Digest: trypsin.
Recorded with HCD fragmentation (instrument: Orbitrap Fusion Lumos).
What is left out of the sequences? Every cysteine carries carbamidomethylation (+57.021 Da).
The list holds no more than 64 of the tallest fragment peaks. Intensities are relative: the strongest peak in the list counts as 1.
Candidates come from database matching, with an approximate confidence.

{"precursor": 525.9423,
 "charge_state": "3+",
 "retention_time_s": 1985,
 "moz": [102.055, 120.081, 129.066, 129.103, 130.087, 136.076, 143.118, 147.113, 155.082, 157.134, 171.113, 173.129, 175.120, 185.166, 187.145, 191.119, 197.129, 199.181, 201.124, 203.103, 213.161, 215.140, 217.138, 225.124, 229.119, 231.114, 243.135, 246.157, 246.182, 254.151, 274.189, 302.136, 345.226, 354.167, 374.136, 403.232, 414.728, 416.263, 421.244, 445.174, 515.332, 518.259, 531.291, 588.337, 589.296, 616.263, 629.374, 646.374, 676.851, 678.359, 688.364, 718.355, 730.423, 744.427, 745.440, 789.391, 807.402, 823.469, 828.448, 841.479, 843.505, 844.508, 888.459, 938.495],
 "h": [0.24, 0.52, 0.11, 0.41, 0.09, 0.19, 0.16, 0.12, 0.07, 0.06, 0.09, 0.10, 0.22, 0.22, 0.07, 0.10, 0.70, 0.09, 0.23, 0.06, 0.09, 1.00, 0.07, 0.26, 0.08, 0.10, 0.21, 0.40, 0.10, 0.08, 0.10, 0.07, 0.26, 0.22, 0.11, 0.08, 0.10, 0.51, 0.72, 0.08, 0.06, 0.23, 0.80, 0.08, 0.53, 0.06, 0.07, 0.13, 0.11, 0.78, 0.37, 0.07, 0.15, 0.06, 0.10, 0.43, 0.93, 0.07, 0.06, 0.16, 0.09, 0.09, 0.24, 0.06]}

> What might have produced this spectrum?
AGEAGKGFAVVADEVR - 0.99

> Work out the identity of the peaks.
imm. E	102.06
imm. F	120.08
b2	129.07
y1	175.12
y2	274.19
y3	403.23
y4	518.26
y5	589.30
y6	688.36
b8	718.36
b9	789.39
b10	888.46

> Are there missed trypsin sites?
Yes, 1: after K6.

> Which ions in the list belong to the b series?
b2, b8, b9 and b10.